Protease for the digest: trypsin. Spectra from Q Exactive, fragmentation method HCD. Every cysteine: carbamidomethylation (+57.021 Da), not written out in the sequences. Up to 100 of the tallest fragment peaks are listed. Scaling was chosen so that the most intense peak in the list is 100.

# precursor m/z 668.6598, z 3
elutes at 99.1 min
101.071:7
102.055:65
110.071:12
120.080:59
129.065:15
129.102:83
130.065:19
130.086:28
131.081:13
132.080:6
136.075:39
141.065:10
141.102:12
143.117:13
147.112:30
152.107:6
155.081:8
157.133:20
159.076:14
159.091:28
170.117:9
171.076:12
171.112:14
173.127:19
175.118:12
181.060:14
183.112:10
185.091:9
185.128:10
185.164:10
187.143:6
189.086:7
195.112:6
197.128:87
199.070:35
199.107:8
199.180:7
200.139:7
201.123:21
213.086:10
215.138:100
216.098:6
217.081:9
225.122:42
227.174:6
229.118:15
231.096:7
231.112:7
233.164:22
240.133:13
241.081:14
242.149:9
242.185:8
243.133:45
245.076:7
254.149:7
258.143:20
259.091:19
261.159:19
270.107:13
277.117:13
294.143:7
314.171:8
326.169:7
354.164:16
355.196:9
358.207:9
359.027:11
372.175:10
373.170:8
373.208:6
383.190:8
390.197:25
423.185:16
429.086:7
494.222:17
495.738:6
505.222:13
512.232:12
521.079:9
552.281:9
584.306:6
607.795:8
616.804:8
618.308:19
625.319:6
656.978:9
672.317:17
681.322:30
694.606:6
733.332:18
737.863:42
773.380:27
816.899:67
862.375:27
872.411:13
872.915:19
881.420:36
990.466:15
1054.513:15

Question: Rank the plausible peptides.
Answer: ELESALEELKEDLDNEK (99%)

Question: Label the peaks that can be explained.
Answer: 102.055 a1; 129.102 y1-H2O; 130.086 y1-NH3; 131.081 int. SA-CO; 141.065 int. SA-H2O; 147.112 y1; 157.133 int. AL-CO; 159.076 int. SA; 185.128 int. AL; 189.086 int. ES-CO; 199.070 int. ES-H2O; 201.123 int. DL-CO; 215.138 a2; 217.081 int. ES; 225.122 b2-H2O; 229.118 int. DL; 231.096 int. EE-CO; 241.081 int. EE-H2O; 242.185 int. LK; 243.133 b2; 245.076 int. ED; 258.143 y2-H2O; 259.091 int. EE; 314.171 int. ALE; 354.164 b3-H2O; 372.175 b3; 373.170 y3-NH3; 390.197 y3; 495.738 y8²⁺; 505.222 y4; 512.232 b5-H2O; 552.281 y9²⁺; 607.795 y10-H2O²⁺; 616.804 y10²⁺; 618.308 y5; 625.319 b6-H2O; 672.317 y11-H2O²⁺; 681.322 y11²⁺; 733.332 y6; 737.863 y12²⁺; 773.380 y13²⁺; 816.899 y14²⁺; 862.375 y7; 872.411 y15-H2O²⁺; 872.915 y15-H2O²⁺ iso1; 881.420 y15²⁺; 990.466 y8

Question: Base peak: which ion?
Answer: m/z 215.138 is due to a2, that is, the first 2 residues (EL), charge 1+, minus CO.

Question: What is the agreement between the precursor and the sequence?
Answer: The m/z calculates to 668.6600, so the error is -0.3 ppm.

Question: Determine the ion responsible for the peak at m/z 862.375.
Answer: m/z 862.375 is assigned as y7, that is, the last 7 residues (EDLDNEK), charge 1+.